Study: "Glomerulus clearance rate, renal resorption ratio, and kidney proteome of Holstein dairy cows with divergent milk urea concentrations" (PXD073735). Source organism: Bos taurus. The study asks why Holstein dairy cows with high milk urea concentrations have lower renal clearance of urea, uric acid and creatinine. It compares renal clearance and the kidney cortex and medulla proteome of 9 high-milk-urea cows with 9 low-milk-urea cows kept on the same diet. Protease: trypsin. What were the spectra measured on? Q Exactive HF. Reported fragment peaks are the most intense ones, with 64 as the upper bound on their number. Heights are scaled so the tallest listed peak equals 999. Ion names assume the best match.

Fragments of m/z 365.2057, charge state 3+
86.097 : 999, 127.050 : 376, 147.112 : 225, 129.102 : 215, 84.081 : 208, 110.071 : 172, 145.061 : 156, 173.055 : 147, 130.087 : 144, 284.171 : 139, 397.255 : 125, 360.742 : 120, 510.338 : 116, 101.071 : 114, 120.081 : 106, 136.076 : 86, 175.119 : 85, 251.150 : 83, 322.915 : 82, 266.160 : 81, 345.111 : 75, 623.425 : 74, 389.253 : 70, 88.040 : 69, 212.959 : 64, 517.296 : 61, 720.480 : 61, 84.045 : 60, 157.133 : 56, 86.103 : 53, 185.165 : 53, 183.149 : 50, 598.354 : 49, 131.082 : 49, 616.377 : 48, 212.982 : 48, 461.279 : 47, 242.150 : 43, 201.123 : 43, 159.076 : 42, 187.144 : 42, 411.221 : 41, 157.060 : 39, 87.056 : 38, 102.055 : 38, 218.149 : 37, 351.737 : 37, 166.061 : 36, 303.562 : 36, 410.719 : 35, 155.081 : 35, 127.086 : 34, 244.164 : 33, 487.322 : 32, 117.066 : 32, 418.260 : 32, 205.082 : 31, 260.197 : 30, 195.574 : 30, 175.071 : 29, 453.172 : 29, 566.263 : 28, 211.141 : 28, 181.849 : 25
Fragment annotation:
147.112,y1
284.171,y2
397.255,y3
510.338,y4
623.425,y5
720.480,y6
360.742,y6^2
389.253,y7^2
461.279,y9^2
173.055,b2
129.102,y1-H2O
130.087,y1-NH3
266.160,y2-H2O
453.172,b6-H2O
566.263,b7-H2O
145.061,a2
127.086,int(GP-CO)
155.081,int(GP)
251.150,int(IH)
84.081,K-NH3 immonium
86.097,L/I immonium
88.040,D immonium
110.071,H immonium
Peptide: GDSGGPLIIHK
Reliability: 0.99
Not ruled out: none found
Modifications: none
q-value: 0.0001
Protein: Complement factor B (CFB, P81187)
Location: 697-707
Taxon: Bos taurus